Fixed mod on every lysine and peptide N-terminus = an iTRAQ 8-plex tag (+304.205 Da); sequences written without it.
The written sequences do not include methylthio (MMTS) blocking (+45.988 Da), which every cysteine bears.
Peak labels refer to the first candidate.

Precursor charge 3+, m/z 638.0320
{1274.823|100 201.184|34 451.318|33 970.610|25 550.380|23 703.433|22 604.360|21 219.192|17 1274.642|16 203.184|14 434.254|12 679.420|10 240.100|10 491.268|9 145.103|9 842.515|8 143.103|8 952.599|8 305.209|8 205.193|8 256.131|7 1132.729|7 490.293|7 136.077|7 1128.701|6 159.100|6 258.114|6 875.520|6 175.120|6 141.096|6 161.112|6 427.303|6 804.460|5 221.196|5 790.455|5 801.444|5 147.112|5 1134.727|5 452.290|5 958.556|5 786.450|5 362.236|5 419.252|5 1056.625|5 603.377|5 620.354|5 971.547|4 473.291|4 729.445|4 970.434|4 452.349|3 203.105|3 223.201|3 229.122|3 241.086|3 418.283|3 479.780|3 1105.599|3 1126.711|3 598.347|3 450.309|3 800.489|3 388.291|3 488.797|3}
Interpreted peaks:
y1 451.32
y2 550.38
y3 679.42
b1 434.25
b2 491.27
b3 604.36
b4 703.43
b6 875.52
b8 1105.60
y4-NH3 790.46
b7-H2O 958.56
tag ion 305.21
Best match: EGIVTATEQEVK
Confidence: 0.99
Competing matches: none in contention
PTMs: only the fixed ones | Monoisotopic mass: 1911.0774 Da | Precursor mass error: -1.7 ppm | Explained intensity: 26% | Cleavages seen: 9 of 11 | Observed mass: 1911.074 Da

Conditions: Sample origin: Homo sapiens. Sample conditions: strain: Calu-3; material: cells. Protease for the digest: trypsin. Which instrument? TripleTOF 5600.